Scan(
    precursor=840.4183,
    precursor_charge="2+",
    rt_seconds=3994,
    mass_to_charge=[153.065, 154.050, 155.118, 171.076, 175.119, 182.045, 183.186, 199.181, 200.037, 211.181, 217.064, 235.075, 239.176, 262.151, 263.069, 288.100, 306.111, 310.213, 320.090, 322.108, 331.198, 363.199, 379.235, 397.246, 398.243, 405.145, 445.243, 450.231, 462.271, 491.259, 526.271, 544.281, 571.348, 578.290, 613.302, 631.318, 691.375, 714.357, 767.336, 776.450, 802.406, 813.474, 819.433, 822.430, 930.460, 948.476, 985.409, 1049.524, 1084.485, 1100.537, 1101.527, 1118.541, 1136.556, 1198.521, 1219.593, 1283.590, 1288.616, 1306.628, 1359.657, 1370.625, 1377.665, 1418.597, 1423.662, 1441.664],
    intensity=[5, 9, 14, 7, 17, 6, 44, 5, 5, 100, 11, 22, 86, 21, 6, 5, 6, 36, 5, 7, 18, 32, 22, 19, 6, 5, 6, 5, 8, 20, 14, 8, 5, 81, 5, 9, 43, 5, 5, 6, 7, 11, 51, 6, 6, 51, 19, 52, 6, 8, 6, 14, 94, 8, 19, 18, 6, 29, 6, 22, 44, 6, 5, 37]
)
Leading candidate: (fo)-LIASMSTEQLSQTSR - 0.75 / LIAS(fo)MSTEQLSQTSR - 0.10
The peaks do not settle the modification site.
Observed mass: 1678.822 Da
Annotated peaks for the first candidate:
- y10, 1136.56
- y5, 578.29
- y9, 1049.52
- y7, 819.43
- y8, 948.48
- y6, 691.38
- y3, 363.20
- y2, 262.15
- y4, 491.26
- y1, 175.12
- y10-H2O, 1118.54
- b5-H2O, 526.27
- b6, 631.32
- b5, 544.28
- y7-NH3, 802.41
- y8-H2O, 930.46
- int(SMS), 306.11
- int(SMS-H2O), 288.10
- b6-H2O, 613.30

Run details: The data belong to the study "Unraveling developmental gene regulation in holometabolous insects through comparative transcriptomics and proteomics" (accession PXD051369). Sample: Bombyx mori. Peptides were produced with trypsin as the protease. Instrument: Orbitrap Exploris 480, HCD.